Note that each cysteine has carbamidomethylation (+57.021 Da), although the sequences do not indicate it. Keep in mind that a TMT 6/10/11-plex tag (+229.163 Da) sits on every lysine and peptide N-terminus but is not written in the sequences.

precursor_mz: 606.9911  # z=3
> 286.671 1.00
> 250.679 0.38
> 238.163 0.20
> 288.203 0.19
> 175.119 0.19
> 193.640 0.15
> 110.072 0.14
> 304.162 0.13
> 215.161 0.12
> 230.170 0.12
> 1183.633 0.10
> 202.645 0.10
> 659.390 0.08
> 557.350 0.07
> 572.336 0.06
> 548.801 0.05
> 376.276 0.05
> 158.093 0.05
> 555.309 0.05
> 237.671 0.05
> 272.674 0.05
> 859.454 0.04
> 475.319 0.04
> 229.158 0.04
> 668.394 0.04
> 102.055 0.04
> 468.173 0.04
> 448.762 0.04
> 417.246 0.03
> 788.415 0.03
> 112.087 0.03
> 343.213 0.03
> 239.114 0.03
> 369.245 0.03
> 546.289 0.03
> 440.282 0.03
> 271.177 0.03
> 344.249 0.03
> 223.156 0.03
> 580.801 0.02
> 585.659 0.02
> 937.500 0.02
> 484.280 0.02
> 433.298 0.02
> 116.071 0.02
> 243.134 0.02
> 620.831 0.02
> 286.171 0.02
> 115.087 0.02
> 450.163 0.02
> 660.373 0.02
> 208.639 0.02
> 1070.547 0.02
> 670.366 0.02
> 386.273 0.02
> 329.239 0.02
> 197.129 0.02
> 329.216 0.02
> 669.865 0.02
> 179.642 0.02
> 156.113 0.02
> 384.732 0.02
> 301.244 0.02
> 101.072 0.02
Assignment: RAN(+0.98)LM(+15.99)QAEIEELR
Match confidence: very high, 99%
Modified residues: deamidation on N3 and oxidation on M5
Formula: C73[13C]4H132N21[15N]O26S
Calculated mass: 1817.9508 Da
Intensity explained: 54%
Bond coverage: 11 of 12
Protein match: Myosin-4 (Myh4, Q5SX39)
Position in protein: 1681-1693
Organism: Mus musculus
Residues whose order the peaks leave open: M5-Q6
Fragment assignments:
b3²⁺ 286.671
y2 288.203
y1 175.119
b1²⁺ 193.640
cleaved tag 230.170
y10-CH4SO 1183.633
b3 572.336
y1-NH3 158.093
b3-NH3 555.309
y7 859.454
b2²⁺ 229.158
b4-NH3 668.394
Imm-E 102.055
y3 417.246
y6 788.415
Imm-R-NH3 112.087
b4²⁺ 343.213
y4 546.289
b2-NH3 440.282
y2-NH3 271.177
b8²⁺ 580.801
p-CH4SO³⁺ 585.659
int. EI 243.134
y9-CH4SO 1070.547
b1 386.273
Imm-Q 101.072

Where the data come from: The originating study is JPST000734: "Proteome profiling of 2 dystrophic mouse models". The sample was sourced from Mus musculus. Conditions of this sample: strain: C57BL/6 background; material: tibialis anterior muscle; health: mixed: healthy and Duchenne muscular dystrophy models; time: 16 weeks of age; multiplexed genotypes: wild type, mdx, mdx52 (3 mice each); fraction: IEF fraction 38. The digest was prepared with trypsin. Spectra were recorded on Q Exactive using HCD fragmentation.